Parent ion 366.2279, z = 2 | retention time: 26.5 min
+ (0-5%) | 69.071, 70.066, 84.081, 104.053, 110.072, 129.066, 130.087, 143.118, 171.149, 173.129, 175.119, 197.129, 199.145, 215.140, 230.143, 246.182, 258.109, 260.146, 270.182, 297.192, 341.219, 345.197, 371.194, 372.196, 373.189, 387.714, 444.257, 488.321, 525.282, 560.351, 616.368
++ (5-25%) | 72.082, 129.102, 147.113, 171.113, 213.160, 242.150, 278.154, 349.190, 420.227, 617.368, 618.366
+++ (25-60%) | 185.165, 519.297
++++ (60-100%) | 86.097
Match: IVVAAMK
Est. probability: 99%
Close rivals: none found
Elemental formula: C33H62N8O8S | Explained intensity: 84% | Bond coverage: 6 of 6 | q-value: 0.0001 | Protein match: Bifunctional protein GlmU (glmU, Q0RCC2) | Location: 226-232 | Precursor neutral mass: 730.441 Da | Stretches of unproven order: none
Explained peaks: imm V 72.082, imm K-NH3 84.081, imm L/I 86.097, imm M 104.053, y1-H2O 129.102, y1-NH3 130.087, int VA-CO 143.118, y1 147.113, int VA 171.113, int VV-CO 171.149, a2 185.165, int VV 199.145, b2 213.160, int VAA 242.150, int VVA 270.182, y2 278.154, int VVAA 341.219, y3 349.190, int VAAM 373.189, y4 420.227, y5 519.297, y6 618.366

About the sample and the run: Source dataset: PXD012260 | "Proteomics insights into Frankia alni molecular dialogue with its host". The sample material stems from Frankia alni ACN14a. Proteomic profiling of the nitrogen-fixing actinobacterium Frankia alni ACN14a to define proteins involved in its molecular dialogue with its actinorhizal plant host. Sample conditions: strain: ACN14a. The enzyme used for digestion was trypsin. Acquisition instrument: Q Exactive.